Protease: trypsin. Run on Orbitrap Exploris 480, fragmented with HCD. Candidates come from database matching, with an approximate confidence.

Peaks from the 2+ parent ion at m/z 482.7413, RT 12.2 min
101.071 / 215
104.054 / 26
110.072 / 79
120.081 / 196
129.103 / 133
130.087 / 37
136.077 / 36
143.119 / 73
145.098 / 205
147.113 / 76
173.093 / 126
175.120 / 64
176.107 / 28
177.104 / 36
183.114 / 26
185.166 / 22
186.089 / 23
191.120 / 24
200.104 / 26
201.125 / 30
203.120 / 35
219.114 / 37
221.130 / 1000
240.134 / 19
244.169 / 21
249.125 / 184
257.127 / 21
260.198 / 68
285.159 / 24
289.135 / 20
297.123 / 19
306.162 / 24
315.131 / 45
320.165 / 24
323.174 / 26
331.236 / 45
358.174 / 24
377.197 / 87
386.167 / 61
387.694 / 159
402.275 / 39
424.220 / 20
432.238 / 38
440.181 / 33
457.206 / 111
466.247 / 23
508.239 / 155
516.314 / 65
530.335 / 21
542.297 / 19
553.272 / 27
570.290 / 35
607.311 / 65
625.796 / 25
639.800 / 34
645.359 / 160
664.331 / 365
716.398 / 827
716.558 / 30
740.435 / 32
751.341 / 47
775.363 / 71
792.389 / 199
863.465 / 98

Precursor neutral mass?
Subtract 1.00728 from the m/z and multiply the result by 2: 963.468 Da.

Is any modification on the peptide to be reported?
No reportable modification.

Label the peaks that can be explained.
101.071 [imm. Q] | 104.054 [imm. M] | 145.098 [a2] | 173.093 [b2] | 175.120 [y1] | 257.127 [int. AQG] | 285.159 [int. QGV] | 289.135 [y2-NH3] | 306.162 [y2] | 358.174 [b4] | 377.197 [y3] | 508.239 [y4] | 607.311 [y5] | 664.331 [y6] | 775.363 [y7-NH3] | 792.389 [y7]

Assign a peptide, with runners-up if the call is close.
TAQGVMAMR, probability 99%
Probably mixed in: TFAENAAIK, charge 2, m/z 482.76; its peaks: 147.113 [y1] | 249.125 [b2] | 260.198 [y2] | 320.165 [b3] | 331.236 [y3] | 402.275 [y4] | 516.314 [y5] | 645.359 [y6] | 716.398 [y7] | 863.465 [y8]